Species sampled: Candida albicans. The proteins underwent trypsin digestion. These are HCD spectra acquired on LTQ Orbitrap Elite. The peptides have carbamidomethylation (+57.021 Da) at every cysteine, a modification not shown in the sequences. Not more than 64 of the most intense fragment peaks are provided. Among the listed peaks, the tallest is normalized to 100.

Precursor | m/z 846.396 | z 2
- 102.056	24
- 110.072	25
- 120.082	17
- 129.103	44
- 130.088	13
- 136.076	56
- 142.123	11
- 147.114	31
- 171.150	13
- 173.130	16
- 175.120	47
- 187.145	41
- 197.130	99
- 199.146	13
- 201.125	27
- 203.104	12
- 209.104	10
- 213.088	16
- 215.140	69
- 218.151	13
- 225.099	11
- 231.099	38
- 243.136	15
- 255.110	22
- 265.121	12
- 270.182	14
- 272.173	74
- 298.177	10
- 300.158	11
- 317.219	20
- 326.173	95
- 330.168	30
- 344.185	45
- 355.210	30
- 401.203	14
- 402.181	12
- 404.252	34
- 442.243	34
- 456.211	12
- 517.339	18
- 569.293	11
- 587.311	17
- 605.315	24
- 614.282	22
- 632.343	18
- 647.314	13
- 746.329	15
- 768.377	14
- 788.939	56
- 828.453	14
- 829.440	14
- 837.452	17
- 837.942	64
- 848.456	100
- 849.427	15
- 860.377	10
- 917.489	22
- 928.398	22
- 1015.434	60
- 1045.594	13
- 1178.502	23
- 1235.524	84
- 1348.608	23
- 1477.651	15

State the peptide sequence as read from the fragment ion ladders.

The precursor is at m/z 846.396, its charge is 2+, and its neutral mass is 1690.777 Da.

y ions: C-terminus first, starting mass water plus a proton (19.018):
y1 147.114: +128.096 = K
y2 218.151: +71.037 = A
y3 355.210: +137.059 = H
y4 442.243: +87.033 = S
y5 605.315: +163.072 = Y
y6 768.377: +163.062 = Y
y7 928.398: +160.021 = C(+57.02)
y8 1015.434: +87.036 = S
y9 1178.502: +163.068 = Y
y10 1235.524: +57.022 = G
y11 1348.608: +113.084 = L/I
y12 1477.651: +129.043 = E
Delta (MH+ - last y): 214.13 = perhaps L/I + T (order unknown)

b-ion series, N-terminus onward, starting at 1.007 (a proton):
b2 215.140: +214.133 = perhaps L/I + T (order unknown)
b3 344.185: +129.045 = E

Combined: [214.133 Da]ELGYSCYYSHAK. These steps give only the mass of each gap. L is written for L/I.

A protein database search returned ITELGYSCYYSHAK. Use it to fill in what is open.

214.133: IT, 214.132 by calculation
Peptide mass: 1690.766 Da (calculated).

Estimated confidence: firm
Annotated peaks: imm(E) (102.056), imm(H) (110.072), y1-H2O (129.103), y1-NH3 (130.088), imm(Y) (136.076), y1 (147.114), a2 (187.145), b2-H2O (197.130), y2-NH3 (201.125), internal TE-CO (203.104), internal HA (209.104), internal TE-H2O (213.088), b2 (215.140), y2 (218.151), internal SH (225.099), internal TE (231.099), internal EL (243.136), internal ELG (300.158), b3-H2O (326.173), b3 (344.185), y3 (355.210), internal TELG (401.203), y4 (442.243), y5 (605.315), y6 (768.377), y7 (928.398), y8 (1015.434), y9 (1178.502), y10 (1235.524), y11 (1348.608), y12 (1477.651)